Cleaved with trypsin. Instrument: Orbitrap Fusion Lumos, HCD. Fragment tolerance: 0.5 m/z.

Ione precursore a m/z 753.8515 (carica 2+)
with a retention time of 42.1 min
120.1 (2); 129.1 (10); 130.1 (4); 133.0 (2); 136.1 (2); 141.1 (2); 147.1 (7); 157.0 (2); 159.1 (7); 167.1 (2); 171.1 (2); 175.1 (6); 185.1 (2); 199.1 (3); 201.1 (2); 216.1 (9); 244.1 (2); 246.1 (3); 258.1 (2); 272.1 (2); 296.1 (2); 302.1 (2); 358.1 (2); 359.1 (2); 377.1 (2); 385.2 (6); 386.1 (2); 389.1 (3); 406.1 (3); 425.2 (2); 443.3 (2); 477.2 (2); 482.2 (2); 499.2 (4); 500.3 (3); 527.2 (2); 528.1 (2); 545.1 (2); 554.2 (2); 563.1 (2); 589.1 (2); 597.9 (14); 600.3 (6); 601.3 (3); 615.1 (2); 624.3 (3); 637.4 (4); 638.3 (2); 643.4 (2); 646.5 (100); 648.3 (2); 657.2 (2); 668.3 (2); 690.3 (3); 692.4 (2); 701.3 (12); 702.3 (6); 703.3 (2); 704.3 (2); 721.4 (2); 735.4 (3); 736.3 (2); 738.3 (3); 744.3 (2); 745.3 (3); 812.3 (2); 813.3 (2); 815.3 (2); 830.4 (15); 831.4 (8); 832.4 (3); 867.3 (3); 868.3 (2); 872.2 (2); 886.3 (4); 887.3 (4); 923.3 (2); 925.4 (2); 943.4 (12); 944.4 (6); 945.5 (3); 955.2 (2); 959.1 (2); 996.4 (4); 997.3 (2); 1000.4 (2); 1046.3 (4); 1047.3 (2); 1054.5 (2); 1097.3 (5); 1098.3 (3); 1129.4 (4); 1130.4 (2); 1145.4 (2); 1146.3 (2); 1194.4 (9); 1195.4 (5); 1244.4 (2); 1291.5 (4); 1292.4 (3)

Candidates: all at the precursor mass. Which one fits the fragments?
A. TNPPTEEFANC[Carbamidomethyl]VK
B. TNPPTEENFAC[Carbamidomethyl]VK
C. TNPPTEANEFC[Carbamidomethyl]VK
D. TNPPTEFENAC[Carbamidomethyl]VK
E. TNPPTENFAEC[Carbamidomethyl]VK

The answer is TNPPTEENFAC[Carbamidomethyl]VK, option B.

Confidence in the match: 99%
Explained peaks:
ion	m/z
y1	147.1
y2	246.1
y3	406.1
y4	477.2
y5	624.3
y6	738.3
y7	867.3
y8	996.4
y9	1097.3
y10	1194.4
y10²⁺	597.9
y11	1291.5
y11²⁺	646.5
b2	216.1
y1-H2O	129.1
y3-NH3	389.1
b2-NH3	199.1
b3-NH3	296.1
y7 iso1	868.3
y8 iso1	997.3
y9 iso1	1098.3
y10 iso1	1195.4
y11 iso1	1292.4